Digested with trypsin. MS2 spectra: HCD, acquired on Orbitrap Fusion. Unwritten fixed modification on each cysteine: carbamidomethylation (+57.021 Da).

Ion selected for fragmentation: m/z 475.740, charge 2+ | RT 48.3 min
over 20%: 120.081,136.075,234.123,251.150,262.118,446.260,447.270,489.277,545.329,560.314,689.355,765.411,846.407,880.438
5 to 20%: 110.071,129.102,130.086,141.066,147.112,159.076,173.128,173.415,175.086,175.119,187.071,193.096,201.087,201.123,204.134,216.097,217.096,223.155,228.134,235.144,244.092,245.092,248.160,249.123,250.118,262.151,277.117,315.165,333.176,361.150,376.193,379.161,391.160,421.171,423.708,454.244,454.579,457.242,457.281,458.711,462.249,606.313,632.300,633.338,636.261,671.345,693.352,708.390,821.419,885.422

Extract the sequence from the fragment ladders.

The precursor sits at m/z 475.740 with charge 2+, so the neutral mass is 949.465 Da.

Take water plus a proton (19.018) as the start and read the y series from the C-terminus:
y1 175.119: +156.101 = R
y2 262.151: +87.032 = S
y3 376.193: +114.042 = N
y4 489.277: +113.084 = L/I
y5 560.314: +71.037 = A
y6 689.355: +129.041 = E
Spacing between the final y ion and MH+: 261.12 = a mass that would fit F + N

From a start of one proton (1.007), the b ions read from the N-terminal end:
b2 262.118: +261.111 = a mass that would fit F + N
b3 391.160: +129.042 = E

Putting the steps together: (261.111 Da)EALNSR. This is not a full sequence. L stands for leucine or isoleucine, which have the same mass.

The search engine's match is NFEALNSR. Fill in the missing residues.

261.111 Da is NF, whose residues add up to 261.111.
Total: 949.462 Da calculated, 949.465 Da from the precursor.

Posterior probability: 99%
Fragment matches: 120.081 is imm(F) | 175.119 is y1 | 234.123 is a2 | 245.092 is b2-NH3 | 262.118 is b2 | 262.151 is y2 | 315.165 is int. LNS | 376.193 is y3 | 391.160 is b3 | 489.277 is y4 | 560.314 is y5 | 671.345 is y6-H2O | 689.355 is y6
Apparently also in the isolation window: ADGYVLEGK, 2+, precursor 476.24. Ions: 147.112 is y1 | 187.071 is b2 | 204.134 is y2 | 244.092 is b3 | 333.176 is y3 | 446.260 is y4 | 545.329 is y5 | 708.390 is y6 | 765.411 is y7 | 880.438 is y8